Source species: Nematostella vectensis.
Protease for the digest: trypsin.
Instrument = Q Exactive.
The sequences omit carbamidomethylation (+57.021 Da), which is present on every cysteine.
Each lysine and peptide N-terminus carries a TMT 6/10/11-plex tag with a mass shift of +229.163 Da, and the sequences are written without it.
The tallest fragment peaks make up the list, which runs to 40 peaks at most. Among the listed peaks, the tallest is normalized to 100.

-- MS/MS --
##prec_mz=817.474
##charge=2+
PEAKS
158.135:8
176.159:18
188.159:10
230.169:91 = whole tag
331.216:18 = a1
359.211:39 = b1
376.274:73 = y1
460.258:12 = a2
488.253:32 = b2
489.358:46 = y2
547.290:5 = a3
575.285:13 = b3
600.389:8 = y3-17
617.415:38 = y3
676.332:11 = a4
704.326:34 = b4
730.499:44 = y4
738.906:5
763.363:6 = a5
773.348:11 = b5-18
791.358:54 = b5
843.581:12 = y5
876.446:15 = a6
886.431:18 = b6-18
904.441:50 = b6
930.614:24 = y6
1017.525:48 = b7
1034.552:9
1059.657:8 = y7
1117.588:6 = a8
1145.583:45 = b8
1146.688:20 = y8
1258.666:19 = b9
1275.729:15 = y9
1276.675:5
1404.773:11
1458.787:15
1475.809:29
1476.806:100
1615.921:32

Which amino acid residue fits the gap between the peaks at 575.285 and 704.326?
The spacing comes out at 129.041. That corresponds to glutamate (E), residue mass 129.043.

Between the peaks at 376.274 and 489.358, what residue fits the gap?
The gap is 113.084, which matches leucine or isoleucine (L/I), residue mass 113.084.

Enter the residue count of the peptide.
10 residues long.

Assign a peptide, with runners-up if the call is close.
EESESILQLK
Assignment confidence: confident, 99%
Competing matches: none close

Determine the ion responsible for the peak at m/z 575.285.
The peak at m/z 575.285 is assigned to b3, which represents the first 3 residues (EES), charge 1+.